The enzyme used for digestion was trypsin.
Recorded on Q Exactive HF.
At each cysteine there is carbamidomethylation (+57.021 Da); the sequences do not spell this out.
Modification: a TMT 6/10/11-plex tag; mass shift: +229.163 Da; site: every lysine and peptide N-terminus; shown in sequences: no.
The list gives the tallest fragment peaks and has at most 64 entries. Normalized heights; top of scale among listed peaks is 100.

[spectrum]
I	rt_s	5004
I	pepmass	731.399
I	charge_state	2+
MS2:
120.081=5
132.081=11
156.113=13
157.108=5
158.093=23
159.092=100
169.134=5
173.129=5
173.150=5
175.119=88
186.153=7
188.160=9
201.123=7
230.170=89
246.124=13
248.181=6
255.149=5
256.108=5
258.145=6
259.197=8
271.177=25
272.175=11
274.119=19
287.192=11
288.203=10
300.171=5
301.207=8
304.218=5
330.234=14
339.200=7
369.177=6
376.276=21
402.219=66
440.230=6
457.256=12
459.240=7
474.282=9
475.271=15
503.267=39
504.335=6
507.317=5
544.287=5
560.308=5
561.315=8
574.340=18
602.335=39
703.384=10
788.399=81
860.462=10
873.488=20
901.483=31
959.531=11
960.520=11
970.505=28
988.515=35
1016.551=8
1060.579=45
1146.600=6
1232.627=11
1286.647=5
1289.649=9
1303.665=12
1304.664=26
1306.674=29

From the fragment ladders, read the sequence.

For precursor m/z 731.399 and charge 2+: neutral mass 1460.783 Da.

y series, reading in from the C-terminus, initial value water plus a proton (19.018):
y1 175.119: +156.101 = R
y2 288.203: +113.084 = L/I
y3 474.282: +186.079 = W
y4 561.315: +87.033 = S
y(n) 860.462: +299.147 = a mass that would fit L/I + W
y(n) 959.531: +99.069 = V
y(n) 1060.579: +101.048 = T
Spacing between the final y ion and MH+: 401.21 = a mass that would fit D + G, after taking off the terminal +229.16

b series (read from the N-terminus; start 1.007, a proton):
b1 287.192: +286.185 = G with the terminal +229.16
b2 402.219: +115.027 = D
b3 503.267: +101.048 = T
b4 602.335: +99.068 = V
b(n) 788.399: +186.064 = a mass that would fit W, or A + D, or E + G
b(n) 901.483: +113.084 = L/I
b(n) 988.515: +87.032 = S
From the last b ion to the whole peptide (MH+, less water): 455.27 = a gap that this step does not resolve

Putting the steps together: GDTV(186.064 Da)LSWLR. This is not a full sequence. I and L are not distinguished.

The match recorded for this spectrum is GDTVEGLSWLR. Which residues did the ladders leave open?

- EG: calculated 186.064, observed 186.064
Its calculated mass is 1460.783 Da, and the precursor gives 1460.783.

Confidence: very high
Fragment annotation: y_1-H2O at 157.108 | y_1-NH3 at 158.093 | immonium W at 159.092 | internal TV-CO at 173.129 | y_1 at 175.119 | internal TV at 201.123 | whole tag at 230.170 | internal SW-CO at 246.124 | internal SW-H2O at 256.108 | internal GLS at 258.145 | a_1 at 259.197 | y_2-NH3 at 271.177 | internal WL-CO at 272.175 | internal SW at 274.119 | b_1 at 287.192 | y_2 at 288.203 | internal WL at 300.171 | b_2 at 402.219 | y_3-NH3 at 457.256 | y_3 at 474.282 | a_3 at 475.271 | b_3 at 503.267 | y_4-NH3 at 544.287 | y_4 at 561.315 | a_4 at 574.340 | b_4 at 602.335 | b_6 at 788.399 | y_7 at 860.462 | a_7 at 873.488 | b_7 at 901.483 | y_8 at 959.531 | a_8 at 960.520 | b_8-H2O at 970.505 | b_8 at 988.515 | y_9 at 1060.579